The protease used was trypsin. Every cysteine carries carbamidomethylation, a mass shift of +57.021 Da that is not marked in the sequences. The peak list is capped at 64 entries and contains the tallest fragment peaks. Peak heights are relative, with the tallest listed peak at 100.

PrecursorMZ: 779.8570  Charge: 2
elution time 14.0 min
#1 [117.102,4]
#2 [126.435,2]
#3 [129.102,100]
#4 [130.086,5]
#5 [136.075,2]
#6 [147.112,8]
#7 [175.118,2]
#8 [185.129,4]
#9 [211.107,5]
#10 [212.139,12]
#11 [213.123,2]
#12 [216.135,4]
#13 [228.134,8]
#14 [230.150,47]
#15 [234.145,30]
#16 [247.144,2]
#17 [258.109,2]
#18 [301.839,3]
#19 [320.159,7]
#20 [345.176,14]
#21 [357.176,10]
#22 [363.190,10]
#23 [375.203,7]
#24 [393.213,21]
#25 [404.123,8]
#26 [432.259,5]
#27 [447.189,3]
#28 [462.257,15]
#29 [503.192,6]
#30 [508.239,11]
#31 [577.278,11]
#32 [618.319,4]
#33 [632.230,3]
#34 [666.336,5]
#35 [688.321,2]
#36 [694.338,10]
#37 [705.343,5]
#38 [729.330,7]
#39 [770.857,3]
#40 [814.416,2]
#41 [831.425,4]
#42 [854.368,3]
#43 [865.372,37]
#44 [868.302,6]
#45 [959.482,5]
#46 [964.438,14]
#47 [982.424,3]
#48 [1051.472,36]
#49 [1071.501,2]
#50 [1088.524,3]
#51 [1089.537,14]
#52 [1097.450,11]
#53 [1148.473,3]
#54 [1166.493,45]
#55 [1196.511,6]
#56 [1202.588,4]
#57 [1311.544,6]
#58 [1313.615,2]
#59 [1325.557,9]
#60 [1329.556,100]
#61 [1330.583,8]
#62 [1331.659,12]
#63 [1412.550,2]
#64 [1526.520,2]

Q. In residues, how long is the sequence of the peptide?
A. 13 residues.

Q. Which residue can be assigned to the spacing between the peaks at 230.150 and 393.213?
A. The spacing of 163.063 matches tyrosine (Y), whose residue mass is 163.063.

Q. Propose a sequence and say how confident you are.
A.
#1 TKYDSVCQDVESK	0.99

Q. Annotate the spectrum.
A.
ion	m/z
y1-H2O	129.102
y1-NH3	130.086
immonium Y	136.075
y1	147.112
b2-H2O	212.139
b2-NH3	213.123
y2-H2O	216.135
b2	230.150
y2	234.145
y3-H2O	345.176
y3	363.190
b3-H2O	375.203
b3	393.213
int. CQD	404.123
y4	462.257
int. VCQD	503.192
b4	508.239
y5	577.278
y6-NH3	688.321
b6	694.338
y6	705.343
y12^2	729.330
precursor-H2O^2	770.857
b7	854.368
y7	865.372
y8	964.438
b8	982.424
y9	1051.472
b9	1097.450
y10-H2O	1148.473
y10	1166.493
b10	1196.511
y11-H2O	1311.544
b11	1325.557
y11	1329.556

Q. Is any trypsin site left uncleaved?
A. The missed-cleavage count is 1, with no cut after K2.

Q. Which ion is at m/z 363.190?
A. Peak m/z 363.190 -> y3: the last 3 residues (ESK), charge 1+.